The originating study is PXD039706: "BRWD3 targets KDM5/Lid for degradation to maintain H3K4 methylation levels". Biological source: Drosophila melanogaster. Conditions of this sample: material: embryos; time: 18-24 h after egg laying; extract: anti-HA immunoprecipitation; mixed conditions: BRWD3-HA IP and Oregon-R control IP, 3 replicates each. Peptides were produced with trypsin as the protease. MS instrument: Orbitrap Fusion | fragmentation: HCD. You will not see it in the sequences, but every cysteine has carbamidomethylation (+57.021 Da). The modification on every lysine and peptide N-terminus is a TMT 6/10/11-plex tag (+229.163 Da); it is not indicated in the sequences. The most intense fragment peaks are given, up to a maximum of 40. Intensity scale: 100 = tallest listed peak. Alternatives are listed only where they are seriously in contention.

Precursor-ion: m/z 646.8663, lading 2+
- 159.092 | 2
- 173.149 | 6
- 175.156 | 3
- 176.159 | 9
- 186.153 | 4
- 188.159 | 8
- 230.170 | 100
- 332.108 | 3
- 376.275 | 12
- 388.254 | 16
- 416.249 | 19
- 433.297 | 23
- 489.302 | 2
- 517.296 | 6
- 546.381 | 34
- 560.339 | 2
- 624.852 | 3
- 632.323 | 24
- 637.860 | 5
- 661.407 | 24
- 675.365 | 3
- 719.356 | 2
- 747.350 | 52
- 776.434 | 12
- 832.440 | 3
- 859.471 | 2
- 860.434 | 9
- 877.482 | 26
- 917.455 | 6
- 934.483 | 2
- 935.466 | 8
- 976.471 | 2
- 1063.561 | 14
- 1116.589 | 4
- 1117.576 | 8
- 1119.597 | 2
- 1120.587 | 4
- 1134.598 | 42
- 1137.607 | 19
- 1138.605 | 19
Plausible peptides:
* WTDDLGK, 99%
Modifications: only the fixed ones | Theoretical neutral mass: 1291.7178 Da | Error: +0.2 ppm | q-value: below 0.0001 | Order not fixed by the main ion series: none
Annotated peaks: intact tag at 230.17, b4 at 747.35, y3 at 546.38, y6 at 877.48, b3 at 632.32, y4 at 661.41, y2 at 433.30, b1 at 416.25, a1 at 388.25, y5 at 776.43, y1 at 376.28, b5 at 860.43, b2 at 517.30, b6 at 917.46, prec-H2O++ at 637.86, int(TDD) at 332.11, a5 at 832.44, y6-H2O at 859.47, a4 at 719.36, imm(W) at 159.09, a2 at 489.30